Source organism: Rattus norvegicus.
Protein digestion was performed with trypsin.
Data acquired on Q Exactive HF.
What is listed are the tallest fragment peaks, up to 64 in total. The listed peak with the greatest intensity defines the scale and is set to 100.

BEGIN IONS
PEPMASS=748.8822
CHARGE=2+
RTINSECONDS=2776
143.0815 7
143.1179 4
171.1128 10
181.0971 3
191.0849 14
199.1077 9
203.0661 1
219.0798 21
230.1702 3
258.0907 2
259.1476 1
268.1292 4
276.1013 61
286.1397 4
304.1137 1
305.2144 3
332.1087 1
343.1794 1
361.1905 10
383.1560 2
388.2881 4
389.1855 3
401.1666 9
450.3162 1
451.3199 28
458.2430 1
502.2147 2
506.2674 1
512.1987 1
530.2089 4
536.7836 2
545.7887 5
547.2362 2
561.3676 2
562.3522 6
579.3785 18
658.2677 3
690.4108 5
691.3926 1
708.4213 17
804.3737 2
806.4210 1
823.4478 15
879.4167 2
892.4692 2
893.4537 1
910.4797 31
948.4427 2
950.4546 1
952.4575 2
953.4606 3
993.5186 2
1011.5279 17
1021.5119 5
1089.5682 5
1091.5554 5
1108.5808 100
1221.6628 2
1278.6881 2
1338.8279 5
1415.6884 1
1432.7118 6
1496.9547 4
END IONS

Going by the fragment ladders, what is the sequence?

The precursor appears at m/z 748.8822 with charge 2+; its neutral mass is 1495.750 Da.

Beginning at water plus a proton (19.018), read the y ions from the C-terminus:
y1 451.3199: +432.3021 = K(+304.21)
y2 579.3785: +128.0586 = Q
y3 708.4213: +129.0428 = E
y4 823.4478: +115.0265 = D
y5 910.4797: +87.0319 = S
y6 1011.5279: +101.0482 = T
y7 1108.5808: +97.0529 = P
y8 1221.6628: +113.0820 = L/I
y9 1278.6881: +57.0253 = G
MH+ - last y ion: 218.07 = maybe A + M(+15.99), or M + S; order not shown

b series, N-terminal end first, starting from the mass of a proton (1.007):
b2 219.0798: +218.0725 = maybe A + M(+15.99), or M + S; order not shown
b3 276.1013: +57.0215 = G
b4 389.1855: +113.0842 = L/I

The steps fix <gap 218.0725>GLPTSDEQK[+304.2071], where a mass stands for residues that they leave open. Each L may be isoleucine.

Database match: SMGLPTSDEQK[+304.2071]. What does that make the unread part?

- SM: calculated 218.073, observed 218.0725
Total: 1495.751 Da calculated, 1495.750 Da from the precursor.

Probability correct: 99%
Annotation: 1108.5808 (y7), 276.1013 (b3), 910.4797 (y5), 451.3199 (y1), 219.0798 (b2), 579.3785 (y2), 1011.5279 (y6), 708.4213 (y3), 823.4478 (y4), 191.0849 (a2), 171.1128 (GL internal), 361.1905 (a4), 401.1666 (PTSD internal), 199.1077 (PT internal), 562.3522 (y2-17), 1091.5554 (y7-17), 545.7887 (y7-18^2), 690.4108 (y3-18), 268.1292 (PTS-18 internal), 530.2089 (PTSDE internal), 143.1179 (GL-28 internal), 286.1397 (PTS internal), 305.2144 (whole tag), 658.2677 (PTSDEQ internal), 181.0971 (PT-18 internal), 389.1855 (b4), 892.4692 (y5-18), 993.5186 (y6-18), 1221.6628 (y8), 1278.6881 (y9), 561.3676 (y2-18), 258.0907 (b3-18), 506.2674 (y6^2), 893.4537 (y5-17), 691.3926 (y3-17), 806.4210 (y4-17), 304.1137 (TSD internal), 332.1087 (SDE internal), 203.0661 (SD internal)